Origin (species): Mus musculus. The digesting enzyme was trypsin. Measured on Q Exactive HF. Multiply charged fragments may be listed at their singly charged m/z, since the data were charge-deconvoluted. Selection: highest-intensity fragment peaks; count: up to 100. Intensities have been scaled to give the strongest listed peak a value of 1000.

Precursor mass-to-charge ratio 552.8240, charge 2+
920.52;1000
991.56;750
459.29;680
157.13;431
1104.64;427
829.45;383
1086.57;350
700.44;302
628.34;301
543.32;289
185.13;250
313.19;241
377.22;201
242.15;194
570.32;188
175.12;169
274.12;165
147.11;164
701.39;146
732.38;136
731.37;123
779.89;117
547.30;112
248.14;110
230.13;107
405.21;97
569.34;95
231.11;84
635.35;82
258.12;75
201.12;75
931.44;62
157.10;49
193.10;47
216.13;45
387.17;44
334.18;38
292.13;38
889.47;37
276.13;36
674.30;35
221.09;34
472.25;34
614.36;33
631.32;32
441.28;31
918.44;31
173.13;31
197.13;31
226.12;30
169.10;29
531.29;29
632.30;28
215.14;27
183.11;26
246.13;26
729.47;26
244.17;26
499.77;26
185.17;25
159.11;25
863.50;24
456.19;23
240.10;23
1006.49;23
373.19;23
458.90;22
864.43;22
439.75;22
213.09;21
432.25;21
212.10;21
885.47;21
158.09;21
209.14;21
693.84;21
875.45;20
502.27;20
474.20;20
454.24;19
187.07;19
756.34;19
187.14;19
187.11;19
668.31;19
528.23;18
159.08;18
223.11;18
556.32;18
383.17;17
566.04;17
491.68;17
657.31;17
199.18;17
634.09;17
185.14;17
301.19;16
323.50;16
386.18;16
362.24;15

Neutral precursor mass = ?
Subtract 1.00728 from the m/z and multiply the result by 2: 1103.633 Da.

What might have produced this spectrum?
{"LAGYLQPSKK": "99%"}

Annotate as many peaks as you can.
147.11 = y(1) +K; 362.24 = y(3) +SK; 459.29 = y(4) +P; 700.44 = y(6) +LQ; 863.50 = y(7) +Y; 432.25 = y(7)²⁺; 920.52 = y(8) +G; 991.56 = y(9) +A; 185.13 = b(2) +LA; 242.15 = b(3) +G; 405.21 = b(4) +Y; 441.28 = y(4)-H2O; 569.34 = y(5)-H2O; 570.32 = y(5)-NH3; 628.34 = b(6)-H2O; 157.13 = a(2); 377.22 = a(4); 1104.64 = parent; 193.10 = int GY-CO; 216.13 = int SK; 221.09 = int GY; 226.12 = int QP; 292.13 = int AGY; 313.19 = int PSK; 334.18 = int GYL

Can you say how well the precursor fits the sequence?
The mass error is -0.4 ppm, as the calculated m/z is 552.8242.

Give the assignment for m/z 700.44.
The peak at m/z 700.44 belongs to y(6), i.e. the last 6 residues (LQPSKK), charge 1+.